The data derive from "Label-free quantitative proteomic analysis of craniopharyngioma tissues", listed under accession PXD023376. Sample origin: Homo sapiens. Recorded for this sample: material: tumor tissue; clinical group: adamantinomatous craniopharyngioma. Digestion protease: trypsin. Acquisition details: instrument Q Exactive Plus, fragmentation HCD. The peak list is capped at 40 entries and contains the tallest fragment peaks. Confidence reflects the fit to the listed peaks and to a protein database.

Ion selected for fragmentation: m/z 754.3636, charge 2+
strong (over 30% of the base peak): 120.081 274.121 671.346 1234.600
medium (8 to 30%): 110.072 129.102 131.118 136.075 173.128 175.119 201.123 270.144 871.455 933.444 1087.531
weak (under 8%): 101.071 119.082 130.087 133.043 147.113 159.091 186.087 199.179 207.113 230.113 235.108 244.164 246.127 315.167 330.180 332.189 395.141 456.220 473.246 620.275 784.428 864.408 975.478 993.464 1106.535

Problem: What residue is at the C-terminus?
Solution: Arginine, R.

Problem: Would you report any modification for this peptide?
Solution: Yes: carbamidomethylation on C2.

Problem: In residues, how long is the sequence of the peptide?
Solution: Length: 13 residues.

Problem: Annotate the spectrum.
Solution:
175.119: y1 +R
473.246: y4 +PSN
671.346: y6 +PT
784.428: y7 +I
871.455: y8 +S
1087.531: y10 +SE
1234.600: y11 +F
274.121: b2 +LC(cam)
456.220: y4-NH3
246.127: a2
173.128: int SI-CO
201.123: int SI
207.113: int FS-CO
235.108: int FS
120.081: immonium F
133.043: immonium C(cam)

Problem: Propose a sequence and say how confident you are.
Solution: LC(cam)FSESIPTPSNR [0.99]

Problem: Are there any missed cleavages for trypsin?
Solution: Count: 0.